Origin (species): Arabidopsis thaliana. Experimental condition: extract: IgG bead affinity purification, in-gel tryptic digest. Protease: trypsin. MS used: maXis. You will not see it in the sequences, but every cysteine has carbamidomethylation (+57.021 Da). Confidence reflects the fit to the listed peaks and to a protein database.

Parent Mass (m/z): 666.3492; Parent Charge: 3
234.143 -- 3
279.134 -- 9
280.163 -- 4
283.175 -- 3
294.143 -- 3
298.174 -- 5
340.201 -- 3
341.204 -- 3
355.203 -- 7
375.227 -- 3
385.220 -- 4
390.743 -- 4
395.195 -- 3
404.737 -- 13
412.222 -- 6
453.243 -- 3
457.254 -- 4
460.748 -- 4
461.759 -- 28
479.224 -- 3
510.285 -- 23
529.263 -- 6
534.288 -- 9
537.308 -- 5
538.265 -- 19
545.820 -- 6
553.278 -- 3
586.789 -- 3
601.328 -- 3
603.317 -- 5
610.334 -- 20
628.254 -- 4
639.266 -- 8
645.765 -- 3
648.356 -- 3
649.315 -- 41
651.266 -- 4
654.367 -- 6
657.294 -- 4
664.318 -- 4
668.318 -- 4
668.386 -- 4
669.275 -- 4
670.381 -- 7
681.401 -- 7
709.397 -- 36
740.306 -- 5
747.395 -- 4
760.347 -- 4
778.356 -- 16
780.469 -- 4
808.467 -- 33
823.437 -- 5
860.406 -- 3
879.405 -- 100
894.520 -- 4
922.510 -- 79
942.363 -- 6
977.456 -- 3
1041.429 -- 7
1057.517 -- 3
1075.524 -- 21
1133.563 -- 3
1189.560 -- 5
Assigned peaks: 234.14 y2 +SK | 534.29 y6 | 649.32 y7 +N(deam) | 778.36 y8 +E | 879.41 y9 +T | 1075.52 y11 +PV | 538.27 y11²⁺ | 1189.56 y12 +N | 385.22 b3 +VER | 610.33 b5 +PQ | 709.40 b6 +V | 355.20 b6²⁺ | 808.47 b7 +V | 404.74 b7²⁺ | 922.51 b8 +N | 461.76 b8²⁺ | 510.29 b9²⁺ +P | 760.35 y8-H2O | 1057.52 y11-H2O | 529.26 y11-H2O²⁺ | 453.24 b8-NH3²⁺ | 681.40 a6 | 780.47 a7 | 894.52 a8 | 280.16 internal PVT-H2O | 298.17 internal PVT | 412.22 internal NPVT
Sequence: VERPQVVNPVTEN(deam)GGSVSK
Confidence: 99%
Mods: deamidation on N13 | Calculated mass: 1996.0225 Da | Precursor mass error: +1.6 ppm | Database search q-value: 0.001